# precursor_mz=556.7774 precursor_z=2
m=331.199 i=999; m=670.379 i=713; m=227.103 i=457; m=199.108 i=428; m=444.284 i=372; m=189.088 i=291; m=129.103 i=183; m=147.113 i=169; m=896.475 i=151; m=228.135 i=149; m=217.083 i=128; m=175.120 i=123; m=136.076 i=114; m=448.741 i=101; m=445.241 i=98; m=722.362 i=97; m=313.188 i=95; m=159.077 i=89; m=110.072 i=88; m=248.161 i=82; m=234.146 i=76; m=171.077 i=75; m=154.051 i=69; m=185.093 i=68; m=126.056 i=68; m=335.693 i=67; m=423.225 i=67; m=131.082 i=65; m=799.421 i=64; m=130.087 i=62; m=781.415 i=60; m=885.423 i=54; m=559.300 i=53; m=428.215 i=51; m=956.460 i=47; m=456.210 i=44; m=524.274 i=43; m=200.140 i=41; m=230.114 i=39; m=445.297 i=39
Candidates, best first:
1. SEPEPEPVTK: 0.99
Mods: none; Mass error: +0.5 ppm; Share of listed intensity explained: 42%; Measured neutral mass: 1111.540 Da
Peak identities: y6+ = 670.38, y4+ = 444.28, a2+ = 189.09, y1-H2O+ = 129.10, y1+ = 147.11, y8+ = 896.48, b2+ = 217.08, y8++ = 448.74, y2+ = 248.16, y6++ = 335.69, PEPV internal = 423.23, y7+ = 799.42, y1-NH3+ = 130.09, y7-H2O+ = 781.42, PEPVT internal = 524.27
Probable co-eluting peptide: SAAYYQQGAR [z=2] - b2+ = 159.08, y1+ = 175.12, b3+ = 230.11, y5+ = 559.30, y6+ = 722.36, y7+ = 885.42, y8+ = 956.46

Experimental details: Cleaved with trypsin. Which fragmentation method? HCD.